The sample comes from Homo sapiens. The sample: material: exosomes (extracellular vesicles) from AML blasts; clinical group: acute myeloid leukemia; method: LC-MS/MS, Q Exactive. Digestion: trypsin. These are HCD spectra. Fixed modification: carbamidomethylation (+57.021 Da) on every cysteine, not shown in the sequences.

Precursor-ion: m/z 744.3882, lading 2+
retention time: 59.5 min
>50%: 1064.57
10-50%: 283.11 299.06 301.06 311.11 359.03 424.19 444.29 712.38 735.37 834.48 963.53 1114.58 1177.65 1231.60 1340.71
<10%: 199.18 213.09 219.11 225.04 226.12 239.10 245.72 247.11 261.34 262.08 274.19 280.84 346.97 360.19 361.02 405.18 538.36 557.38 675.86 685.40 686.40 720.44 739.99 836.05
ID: M[+15.9949]YLTENYIAVVR [99%]
Modifications: oxidation on M1
Formula: C67H106N16O20S
Precursor mass error: +8.6 ppm
Backbone bonds with an ion: 9 of 11
Protein: SLIT and NTRK-like protein 5 (SLITRK5, O94991)
Fragment assignments: y9 = 1064.57 | y10 = 1177.65 | a2 = 283.11 | b2 = 311.11 | b3 = 424.19 | y8 = 963.53 | y7 = 834.48 | y4 = 444.29 | precursor-18^2+ = 735.37 | precursor-64^2+ = 712.38 | y11 = 1340.71 | y5 = 557.38 | y6 = 720.44 | b3-64 = 360.19 | y2 = 274.19 | b2-64 = 247.11